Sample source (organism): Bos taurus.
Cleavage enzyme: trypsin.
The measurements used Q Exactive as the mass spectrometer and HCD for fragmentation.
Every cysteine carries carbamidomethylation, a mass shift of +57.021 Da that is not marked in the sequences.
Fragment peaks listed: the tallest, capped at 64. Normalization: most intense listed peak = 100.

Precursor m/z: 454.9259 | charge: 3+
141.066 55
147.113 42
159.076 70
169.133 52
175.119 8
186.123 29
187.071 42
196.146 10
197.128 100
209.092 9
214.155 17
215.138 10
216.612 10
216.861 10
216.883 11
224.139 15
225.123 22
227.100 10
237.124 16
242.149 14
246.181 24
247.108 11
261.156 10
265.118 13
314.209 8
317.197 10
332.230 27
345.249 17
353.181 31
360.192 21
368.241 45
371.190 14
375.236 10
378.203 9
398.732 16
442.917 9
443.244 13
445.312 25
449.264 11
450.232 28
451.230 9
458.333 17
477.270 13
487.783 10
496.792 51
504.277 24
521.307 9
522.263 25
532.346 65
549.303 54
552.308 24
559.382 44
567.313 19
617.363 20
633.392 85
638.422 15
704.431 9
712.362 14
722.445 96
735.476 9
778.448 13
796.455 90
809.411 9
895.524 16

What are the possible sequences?
QLEPVYTSLGKK
Est. probability: 99%

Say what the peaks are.
y1 147.113, y3 332.230, y4 445.312, y5 532.346, y6 633.392, y6^2 317.197, y7 796.455, y7^2 398.732, y8 895.524, y9^2 496.792, b2 242.149, b3 371.190, b5 567.313, y7-18 778.448, y9-18^2 487.783, y10-18^2 552.308, b2-18 224.139, b2-17 225.123, b3-18 353.181, b4-18 450.232, b5-18 549.303, b6-18 712.362, a2 214.155, PV-28 internal 169.133, GK internal 186.123, PV internal 197.128, EP-18 internal 209.092, EP internal 227.100, YT-28 internal 237.124, YT-18 internal 247.108, YT internal 265.118, PVY internal 360.192
Likely interfering peptide: GEYTLVVK (2+), giving b2 187.071, y2 246.181, y3 345.249, y4 458.333, y5 559.382, y6 722.445